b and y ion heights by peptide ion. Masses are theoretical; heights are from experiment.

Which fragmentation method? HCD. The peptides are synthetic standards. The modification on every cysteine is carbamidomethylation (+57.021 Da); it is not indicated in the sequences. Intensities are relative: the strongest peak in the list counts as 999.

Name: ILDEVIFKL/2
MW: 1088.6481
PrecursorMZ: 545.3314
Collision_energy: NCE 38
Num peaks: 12
132.102 101 y1
227.175 395 b2
260.197 999 y2
342.202 311 b3
407.265 804 y3
471.245 181 b4
520.349 277 y4
570.313 151 b5
619.418 116 y5
748.460 103 y6
863.487 482 y7
976.571 244 y8

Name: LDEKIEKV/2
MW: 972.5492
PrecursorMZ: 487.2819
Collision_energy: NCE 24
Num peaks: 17
118.086 120 y1
229.118 550 b2
246.181 215 y2
308.705 13 y5++
358.161 118 b3
373.226 999 y6++
375.224 119 y3
428.742 678 b7++
430.740 383 y7++
486.256 115 b4
488.308 210 y4
599.340 144 b5
616.403 178 y5
728.383 348 b6
745.445 563 y6
856.477 171 b7
860.472 400 y7

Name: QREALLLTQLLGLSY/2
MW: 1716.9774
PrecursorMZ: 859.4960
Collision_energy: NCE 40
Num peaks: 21
182.081 930 y1
269.113 999 y2
285.167 99 b2
382.197 35 y3
412.753 249 b7++
414.210 82 b3
463.277 297 b8++
485.247 110 b4
527.306 161 b9++
583.848 120 b10++
598.331 444 b5
668.901 12 b12++
711.415 898 b6
824.499 524 b7
925.547 190 b8
1053.605 572 b9
1120.661 52 y10
1166.689 234 b10
1279.773 68 b11
1336.795 194 b12
1449.879 12 b13